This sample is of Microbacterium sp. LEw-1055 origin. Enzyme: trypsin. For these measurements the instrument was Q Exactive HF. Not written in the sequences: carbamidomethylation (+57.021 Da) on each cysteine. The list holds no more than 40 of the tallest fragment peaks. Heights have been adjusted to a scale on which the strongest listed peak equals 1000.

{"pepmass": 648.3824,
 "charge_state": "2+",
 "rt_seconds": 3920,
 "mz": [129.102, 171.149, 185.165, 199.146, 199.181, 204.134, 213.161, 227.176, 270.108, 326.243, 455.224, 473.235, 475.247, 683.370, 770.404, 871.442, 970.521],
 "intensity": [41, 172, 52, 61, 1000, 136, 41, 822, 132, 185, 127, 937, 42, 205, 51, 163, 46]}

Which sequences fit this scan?
IIVVTSPLPGDGK
Conf.: 0.99
Lower-ranked matches: -

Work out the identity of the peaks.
[(129.102, "y1-H2O"), (171.149, "int(VV-CO)"), (185.165, "int(IV-CO)"), (199.146, "int(VV)"), (199.181, "a2"), (204.134, "y2"), (213.161, "int(IV)"), (227.176, "b2"), (270.108, "int(PGD)"), (326.243, "b3"), (455.224, "y5-H2O"), (473.235, "y5"), (683.370, "y7"), (770.404, "y8"), (871.442, "y9"), (970.521, "y10")]

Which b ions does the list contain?
b2 and b3.

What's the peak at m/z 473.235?
The peak at m/z 473.235 is y5: the last 5 residues (PGDGK), charge 1+.

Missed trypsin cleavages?
There are none.